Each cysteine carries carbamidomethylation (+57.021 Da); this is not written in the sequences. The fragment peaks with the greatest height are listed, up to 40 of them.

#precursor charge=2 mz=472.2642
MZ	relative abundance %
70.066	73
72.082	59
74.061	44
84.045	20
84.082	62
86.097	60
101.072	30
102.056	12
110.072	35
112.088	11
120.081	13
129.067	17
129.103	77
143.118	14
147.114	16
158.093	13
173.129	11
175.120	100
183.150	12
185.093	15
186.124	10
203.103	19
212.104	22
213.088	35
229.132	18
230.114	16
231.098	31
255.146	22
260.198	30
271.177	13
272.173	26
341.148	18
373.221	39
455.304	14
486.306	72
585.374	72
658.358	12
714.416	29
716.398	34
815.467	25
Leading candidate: GATEVITPR 0.99
PTMs: none
Formula: C40H70N12O14
Calculated monoisotopic mass: 942.5134 Da
Intensity explained: 69%
Bonds covered: 7 of 8
Residues the ladder does not order: G1-A2
Peaks accounted for:
- 175.120: y1
- 70.066: immonium P
- 486.306: y4
- 585.374: y5
- 86.097: immonium L/I
- 72.082: immonium V
- 74.061: immonium T
- 373.221: y3
- 213.088: internal-TE-H2O
- 231.098: internal-TE
- 101.072: a2
- 714.416: y6
- 272.173: y2
- 815.467: y7
- 255.146: y2-NH3
- 212.104: b3-H2O
- 84.045: immonium E-H2O
- 203.103: internal-TE-CO
- 341.148: b4-H2O
- 129.067: b2
- 230.114: b3
- 158.093: y1-NH3
- 102.056: immonium E
- 112.088: immonium R-NH3

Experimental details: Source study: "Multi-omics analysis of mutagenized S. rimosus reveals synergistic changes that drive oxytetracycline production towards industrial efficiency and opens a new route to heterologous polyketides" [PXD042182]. The sample is from Streptomyces rimosus subsp. rimosus. Multi-omics comparison of wild-type Streptomyces rimosus with a classical-mutagenesis oxytetracycline hyperproducer, and a derivative in which the oxytetracycline cluster was deleted, grown in mannitol minimal medium. Label-free proteomes were taken during the oxytetracycline production phase (24 h) in biological triplicates. The runs here are MaxQuant peak-list partitions that each contain spectra from all samples. Sample conditions: material: cells. Digestion of the proteins employed trypsin. The spectra were recorded on Q Exactive HF. These are deconvoluted peaks, so an ion of higher charge, the precursor included, can appear at its 1+ m/z.